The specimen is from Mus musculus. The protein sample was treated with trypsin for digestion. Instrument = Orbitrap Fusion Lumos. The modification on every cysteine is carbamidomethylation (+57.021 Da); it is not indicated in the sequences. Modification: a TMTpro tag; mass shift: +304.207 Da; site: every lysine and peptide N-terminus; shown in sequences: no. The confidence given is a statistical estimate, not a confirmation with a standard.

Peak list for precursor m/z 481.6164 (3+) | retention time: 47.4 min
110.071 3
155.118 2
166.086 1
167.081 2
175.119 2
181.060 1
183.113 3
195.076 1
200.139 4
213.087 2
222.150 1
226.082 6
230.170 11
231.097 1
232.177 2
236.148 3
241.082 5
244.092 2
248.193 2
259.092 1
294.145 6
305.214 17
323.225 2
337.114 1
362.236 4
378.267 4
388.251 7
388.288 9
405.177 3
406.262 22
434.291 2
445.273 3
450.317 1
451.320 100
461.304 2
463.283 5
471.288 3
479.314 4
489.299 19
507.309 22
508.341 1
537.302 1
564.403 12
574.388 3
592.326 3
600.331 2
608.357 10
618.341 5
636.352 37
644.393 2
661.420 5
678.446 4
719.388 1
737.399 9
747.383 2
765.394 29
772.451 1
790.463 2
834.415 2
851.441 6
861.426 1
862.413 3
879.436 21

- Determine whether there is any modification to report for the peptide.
  No modification to report.

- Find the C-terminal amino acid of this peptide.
  Lysine, written K.

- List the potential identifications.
  * TTEENIK (firm, 99%)

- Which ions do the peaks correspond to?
  451.320 is y1; 564.403 is y2; 678.446 is y3; 406.262 is b1; 507.309 is b2; 636.352 is b3; 765.394 is b4; 879.436 is b5; 434.291 is y1-NH3; 661.420 is y3-NH3; 790.463 is y4-NH3; 489.299 is b2-H2O; 618.341 is b3-H2O; 747.383 is b4-H2O; 861.426 is b5-H2O; 862.413 is b5-NH3; 378.267 is a1; 479.314 is a2; 608.357 is a3; 737.399 is a4; 851.441 is a5; 213.087 is int. TE-H2O; 226.082 is int. EN-H2O; 231.097 is int. TE; 241.082 is int. EE-H2O; 244.092 is int. EN; 259.092 is int. EE; 305.214 is tag ion

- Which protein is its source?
  Hsc70-interacting protein (St13, Q99L47), residues 63 to 69.